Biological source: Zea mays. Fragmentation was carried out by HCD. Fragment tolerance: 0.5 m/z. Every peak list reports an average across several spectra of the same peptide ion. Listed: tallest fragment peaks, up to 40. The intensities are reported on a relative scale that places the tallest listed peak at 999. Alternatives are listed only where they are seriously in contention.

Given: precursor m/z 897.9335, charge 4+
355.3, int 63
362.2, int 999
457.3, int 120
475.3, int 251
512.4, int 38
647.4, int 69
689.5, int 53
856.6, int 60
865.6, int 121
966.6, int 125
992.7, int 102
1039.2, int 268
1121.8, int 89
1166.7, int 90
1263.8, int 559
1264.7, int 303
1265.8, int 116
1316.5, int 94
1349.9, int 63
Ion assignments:
* 647.4 = y6
* 865.6 = y8
* 966.6 = y9
* 1166.7 = y11
* 1263.8 = y12
* 1039.2 = y30+++
* 362.2 = b3
* 475.3 = b4
* 1349.9 = y26-H2O++
* 457.3 = b4-H2O
* 1264.7 = y12 M+1
Sequences that fit: {"DMDLLDGLSSNTSISGHENTTHPSITAFQSATLK": "60%"}